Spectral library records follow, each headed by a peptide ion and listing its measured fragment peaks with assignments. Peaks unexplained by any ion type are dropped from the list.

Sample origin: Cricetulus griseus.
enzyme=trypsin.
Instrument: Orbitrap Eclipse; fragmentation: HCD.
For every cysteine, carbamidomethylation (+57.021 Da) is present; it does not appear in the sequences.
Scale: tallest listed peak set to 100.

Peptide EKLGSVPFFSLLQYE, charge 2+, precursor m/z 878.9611
173.128 7 SL-CO internal
201.123 11 SL internal
217.134 10 PF-CO internal
227.174 7 LL internal
240.134 23 b2-H2O
242.149 34 LQ internal
245.128 19 PF internal
258.145 14 b2
264.133 7 QY-CO internal
292.129 10 QY internal
311.123 100 y2
357.213 11 LGSV internal
371.229 7 b3
392.197 19 PFF internal
421.170 42 y3-H2O
439.180 14 y3
515.277 7 b5
537.786 7 b10-H2O^2
538.286 9 b10-H2O^2 M+1
586.357 10 a6
592.313 19 PFFSL internal
596.337 30 b6-H2O
614.348 26 b6
705.393 28 PFFSLL internal
1005.540 9 b9
1074.562 13 b10-H2O
1092.573 11 b10
1143.581 12 y9
1144.576 14 y9 M+1
1187.660 15 b11-H2O
1188.645 10 b11-NH3
1205.652 20 b11
1300.719 12 b12-H2O
1318.734 20 b12
1428.802 7 b13-H2O
1429.783 7 b13-NH3
1446.786 19 b13
Confidence: 99%

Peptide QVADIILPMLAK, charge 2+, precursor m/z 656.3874
147.112 19 y1
157.134 15 LA-CO internal
171.112 9 VA internal
185.129 16 LA internal
187.071 12 AD internal
199.180 37 II-CO internal
200.139 80 a2
201.124 29 y2-NH3
210.124 18 b2-H2O
211.107 11 b2-NH3
218.150 24 y2
227.175 20 II internal
228.134 42 b2
281.159 17 b3-H2O
282.143 15 b3-NH3
299.172 13 b3
300.155 10 ADI internal
396.186 19 b4-H2O
397.168 44 b4-NH3
559.327 100 y5
622.356 19 b6-H2O
647.382 58 precursor-H2O^2
672.408 56 y6
735.438 12 b7-H2O
785.500 61 y7
898.591 20 y8
1013.602 18 y9
1084.634 67 y10
Confidence: 99%